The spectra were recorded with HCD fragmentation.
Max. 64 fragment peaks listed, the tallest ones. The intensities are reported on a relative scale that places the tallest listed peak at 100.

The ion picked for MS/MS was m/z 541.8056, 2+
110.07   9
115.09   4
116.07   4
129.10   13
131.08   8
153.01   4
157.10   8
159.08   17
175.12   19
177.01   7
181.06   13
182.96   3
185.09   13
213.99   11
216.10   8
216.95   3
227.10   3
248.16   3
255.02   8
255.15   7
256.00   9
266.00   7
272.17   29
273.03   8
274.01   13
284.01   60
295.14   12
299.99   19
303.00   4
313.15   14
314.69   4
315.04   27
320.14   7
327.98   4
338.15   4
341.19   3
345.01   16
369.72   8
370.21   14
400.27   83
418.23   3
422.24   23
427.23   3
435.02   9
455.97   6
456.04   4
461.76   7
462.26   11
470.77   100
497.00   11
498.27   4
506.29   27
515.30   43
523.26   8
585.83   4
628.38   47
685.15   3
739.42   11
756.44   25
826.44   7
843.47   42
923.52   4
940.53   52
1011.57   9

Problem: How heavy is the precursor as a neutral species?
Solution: Result 1081.597 Da; calc: (m/z − 1.00728) × 2.

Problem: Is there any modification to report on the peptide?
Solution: The answer is no.

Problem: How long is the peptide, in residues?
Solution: The peptide has 10 residues.

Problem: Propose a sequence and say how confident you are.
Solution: AAPSQLDKPR - 0.99

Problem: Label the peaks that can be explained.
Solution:
470.77 → y8^2
400.27 → y3
940.53 → y8
628.38 → y5
515.30 → y4
843.47 → y7
272.17 → y2
506.29 → y9^2
756.44 → y6
422.24 → y7^2
175.12 → y1
370.21 → y6-NH3^2
313.15 → internal PSQ
185.09 → internal PS
295.14 → internal PSQ-H2O
739.42 → y6-NH3
462.26 → y8-NH3^2
1011.57 → y9
216.10 → internal SQ
369.72 → y6-H2O^2
157.10 → internal PS-CO
461.76 → y8-H2O^2
255.15 → y2-NH3
826.44 → y7-NH3
498.27 → y4-NH3
314.69 → y5^2
115.09 → a2

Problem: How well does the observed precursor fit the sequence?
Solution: m/z (calc) = 541.8013; error = +8.0 ppm.